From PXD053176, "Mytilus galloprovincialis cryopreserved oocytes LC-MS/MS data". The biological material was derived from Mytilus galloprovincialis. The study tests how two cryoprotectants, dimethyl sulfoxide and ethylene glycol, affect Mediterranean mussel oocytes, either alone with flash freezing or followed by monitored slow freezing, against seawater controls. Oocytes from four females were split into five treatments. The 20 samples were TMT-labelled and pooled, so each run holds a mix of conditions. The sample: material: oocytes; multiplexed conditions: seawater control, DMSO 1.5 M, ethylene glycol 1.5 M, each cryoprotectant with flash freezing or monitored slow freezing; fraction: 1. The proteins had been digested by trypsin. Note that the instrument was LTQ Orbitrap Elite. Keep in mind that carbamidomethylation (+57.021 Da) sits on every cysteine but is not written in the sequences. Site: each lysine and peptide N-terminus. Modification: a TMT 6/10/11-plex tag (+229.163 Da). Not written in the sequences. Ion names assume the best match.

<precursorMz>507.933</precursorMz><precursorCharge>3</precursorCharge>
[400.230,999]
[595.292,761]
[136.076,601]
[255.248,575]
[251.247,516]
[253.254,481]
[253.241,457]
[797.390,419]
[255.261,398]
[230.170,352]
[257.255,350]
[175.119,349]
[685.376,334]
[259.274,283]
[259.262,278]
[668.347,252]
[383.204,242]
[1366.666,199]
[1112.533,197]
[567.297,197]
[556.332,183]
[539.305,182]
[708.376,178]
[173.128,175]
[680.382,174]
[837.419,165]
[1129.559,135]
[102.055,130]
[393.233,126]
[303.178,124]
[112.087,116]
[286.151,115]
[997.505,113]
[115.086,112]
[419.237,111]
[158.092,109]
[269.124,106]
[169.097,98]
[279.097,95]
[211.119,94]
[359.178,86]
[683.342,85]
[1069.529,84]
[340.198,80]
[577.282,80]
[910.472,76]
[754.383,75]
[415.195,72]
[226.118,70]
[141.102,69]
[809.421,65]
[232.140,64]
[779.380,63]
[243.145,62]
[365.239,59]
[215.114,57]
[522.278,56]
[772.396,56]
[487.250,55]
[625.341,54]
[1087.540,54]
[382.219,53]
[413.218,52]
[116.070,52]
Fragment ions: y1 (175.12), y2 (232.14), y3 (303.18), y4 (400.23), y5 (556.33), y6 (685.38), y10 (1129.56), b1 (393.23), b3 (595.29), b4 (708.38), b5 (837.42), y1-NH3 (158.09), y2-NH3 (215.11), y3-NH3 (286.15), y4-H2O (382.22), y4-NH3 (383.20), y5-NH3 (539.31), y6-NH3 (668.35), y7-NH3 (797.39), y8-NH3 (910.47), y9-NH3 (997.51), y10-NH3 (1112.53), b3-H2O (577.28), a1 (365.24), a3 (567.30), a4 (680.38), a5 (809.42), internal PA-CO (141.10), internal PA (169.10), internal PAG (226.12), internal EER (415.20), Imm-E (102.06), Imm-R-NH3 (112.09), Imm-Y (136.08), whole tag (230.17)
Shortlist:
- YDSIEERPAGR, 99%
Formula: C62[13C]4H105N18[15N]O22
Calculated mass: 1520.7786 Da
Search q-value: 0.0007
Stretches of unproven order: D2-S3